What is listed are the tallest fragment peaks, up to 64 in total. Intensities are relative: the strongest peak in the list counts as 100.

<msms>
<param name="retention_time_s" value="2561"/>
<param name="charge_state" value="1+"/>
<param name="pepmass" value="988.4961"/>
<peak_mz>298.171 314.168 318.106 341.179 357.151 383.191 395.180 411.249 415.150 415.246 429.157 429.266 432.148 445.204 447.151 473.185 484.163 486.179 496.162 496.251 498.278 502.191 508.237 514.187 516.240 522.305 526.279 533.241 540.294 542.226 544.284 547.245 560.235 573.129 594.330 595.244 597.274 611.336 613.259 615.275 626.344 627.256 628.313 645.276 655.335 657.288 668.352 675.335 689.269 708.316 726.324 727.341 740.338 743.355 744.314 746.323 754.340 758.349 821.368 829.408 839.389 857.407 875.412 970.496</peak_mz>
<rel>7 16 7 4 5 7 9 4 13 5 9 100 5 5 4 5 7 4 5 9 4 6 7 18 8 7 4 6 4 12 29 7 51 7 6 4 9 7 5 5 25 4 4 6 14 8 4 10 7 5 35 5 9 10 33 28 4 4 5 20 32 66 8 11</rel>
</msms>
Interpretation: IEAMDPSIL
Estimated confidence: 99%
Alternative assignments: none found
Mods: none
Calculated mass: 987.4947 Da
Explained intensity: 54%
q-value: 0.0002
Peak labels: 429.27 y4; 544.28 y5; 675.34 y6; 875.41 y8; 314.17 b3; 445.20 b4; 560.24 b5; 657.29 b6; 744.31 b7; 857.41 b8; 411.25 y4-H2O; 526.28 y5-H2O; 542.23 b5-H2O; 839.39 b8-H2O; 829.41 a8; 970.50 prec-H2O; 298.17 internal PSI; 318.11 internal AMD; 447.15 internal EAMD

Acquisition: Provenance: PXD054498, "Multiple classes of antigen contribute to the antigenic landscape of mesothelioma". The sample derives from Homo sapiens. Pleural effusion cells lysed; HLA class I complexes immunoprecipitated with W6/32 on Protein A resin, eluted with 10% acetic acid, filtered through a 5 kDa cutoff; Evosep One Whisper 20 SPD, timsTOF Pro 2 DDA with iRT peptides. Sample preparation did not include digestion with a protease. For these measurements the instrument was Bruker Daltonics timsTOF series.